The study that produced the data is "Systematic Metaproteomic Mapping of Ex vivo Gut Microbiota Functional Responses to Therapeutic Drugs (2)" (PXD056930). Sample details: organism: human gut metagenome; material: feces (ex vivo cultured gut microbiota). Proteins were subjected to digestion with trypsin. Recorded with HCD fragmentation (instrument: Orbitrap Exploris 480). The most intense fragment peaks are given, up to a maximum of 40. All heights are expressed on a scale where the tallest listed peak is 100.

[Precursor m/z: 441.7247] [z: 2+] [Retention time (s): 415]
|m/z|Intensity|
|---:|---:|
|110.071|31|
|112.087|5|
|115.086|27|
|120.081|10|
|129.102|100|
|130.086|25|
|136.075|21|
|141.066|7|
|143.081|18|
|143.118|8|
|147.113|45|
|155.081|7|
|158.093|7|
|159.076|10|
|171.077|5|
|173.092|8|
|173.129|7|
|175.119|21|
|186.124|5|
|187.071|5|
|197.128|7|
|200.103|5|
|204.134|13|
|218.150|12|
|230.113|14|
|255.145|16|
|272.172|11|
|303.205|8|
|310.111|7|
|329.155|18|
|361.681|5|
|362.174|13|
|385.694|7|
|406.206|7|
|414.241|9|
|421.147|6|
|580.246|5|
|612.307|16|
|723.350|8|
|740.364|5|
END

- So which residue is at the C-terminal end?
  Lysine (K).

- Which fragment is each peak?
  y1 +K 147.113; y2 +G 204.134; y3 +V 303.205; y6 +GHD 612.307; y7 +Q 740.364; y8 2+ +A 406.206; b2 +AA 143.081; b6 580.246; y1-H2O 129.102; y1-NH3 130.086; y2-H2O 186.124; y7-H2O 2+ 361.681; y7-NH3 2+ 362.174; a2 115.086; internal AQ 200.103; internal GHD 310.111; H immonium 110.071

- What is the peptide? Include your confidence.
  AAQGHDVGK
P(correct): 99%

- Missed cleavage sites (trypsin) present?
  No missed cleavages.

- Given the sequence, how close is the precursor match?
  Calc. m/z 441.7250, error -0.8 ppm.

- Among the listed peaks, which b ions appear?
  b2 and b6.